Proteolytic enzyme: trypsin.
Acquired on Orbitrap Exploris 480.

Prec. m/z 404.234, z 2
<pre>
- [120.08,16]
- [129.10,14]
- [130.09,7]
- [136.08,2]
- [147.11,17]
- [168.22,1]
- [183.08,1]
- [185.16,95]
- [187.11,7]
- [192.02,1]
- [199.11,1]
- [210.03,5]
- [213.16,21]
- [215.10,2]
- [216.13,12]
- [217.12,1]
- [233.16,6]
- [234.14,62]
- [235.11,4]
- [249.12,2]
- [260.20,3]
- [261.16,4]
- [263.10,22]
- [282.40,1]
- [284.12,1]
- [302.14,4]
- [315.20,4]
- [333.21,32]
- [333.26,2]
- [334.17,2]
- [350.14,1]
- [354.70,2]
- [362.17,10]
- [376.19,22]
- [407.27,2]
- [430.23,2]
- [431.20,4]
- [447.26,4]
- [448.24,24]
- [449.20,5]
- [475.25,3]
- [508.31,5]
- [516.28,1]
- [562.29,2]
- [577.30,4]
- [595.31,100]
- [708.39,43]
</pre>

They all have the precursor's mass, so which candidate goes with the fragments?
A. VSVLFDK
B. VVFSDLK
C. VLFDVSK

The answer is C. How many b and y ions match? 4 for A, 4 for B and 8 for C.

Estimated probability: 99%
Explained peaks: 595.31: y5, 185.16: a2, 234.14: y2, 708.39: y6, 333.21: y3, 448.24: y4, 263.10: internal FD, 376.19: internal LFD, 213.16: b2, 147.11: y1, 120.08: Imm-F, 129.10: y1-18, 216.13: y2-18, 362.17: internal FDV, 187.11: internal VS, 130.09: y1-17, 233.16: internal LF-28, 577.30: y5-18, 447.26: a4, 235.11: internal FD-28, 315.20: y3-18, 261.16: internal LF, 302.14: internal DVS, 475.25: b4, 215.10: internal DV, 430.23: y4-18, 217.12: y2-17, 284.12: internal DVS-18